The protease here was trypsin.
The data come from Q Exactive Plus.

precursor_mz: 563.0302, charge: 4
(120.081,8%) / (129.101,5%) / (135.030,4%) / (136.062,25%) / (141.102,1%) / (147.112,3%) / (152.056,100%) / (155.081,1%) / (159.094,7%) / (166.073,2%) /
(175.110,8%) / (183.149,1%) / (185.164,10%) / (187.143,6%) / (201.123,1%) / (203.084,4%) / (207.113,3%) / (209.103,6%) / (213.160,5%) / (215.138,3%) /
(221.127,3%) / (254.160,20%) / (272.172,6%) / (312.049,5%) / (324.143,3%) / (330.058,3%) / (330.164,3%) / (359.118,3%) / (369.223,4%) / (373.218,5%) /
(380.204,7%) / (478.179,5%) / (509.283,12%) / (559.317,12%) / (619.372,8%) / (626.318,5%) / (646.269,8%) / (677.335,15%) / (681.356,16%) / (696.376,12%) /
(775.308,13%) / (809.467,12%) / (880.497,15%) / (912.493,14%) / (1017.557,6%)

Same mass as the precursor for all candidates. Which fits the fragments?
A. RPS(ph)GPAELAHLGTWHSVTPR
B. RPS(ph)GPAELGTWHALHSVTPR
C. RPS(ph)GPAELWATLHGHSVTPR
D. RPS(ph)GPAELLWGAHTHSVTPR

RPS(ph)GPAELGTWHALHSVTPR (B). For the b and y ions, the match counts are 9 for A, 13 for B, 9 for C and 9 for D.

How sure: very high
Marked peaks:
GP internal	155.08
imm. W	159.09
VT internal	201.12
HA internal	209.10
b2+	254.16
y2+	272.17
WH internal	324.14
y3+	373.22
b4-H3PO4+	380.20
b4+	478.18
y9++	509.28
y5+	559.32
b6+	646.27
b7-H3PO4+	677.34
y12++	681.36
y6+	696.38
b7+	775.31
y7+	809.47
y8+	880.50
y9+	1017.56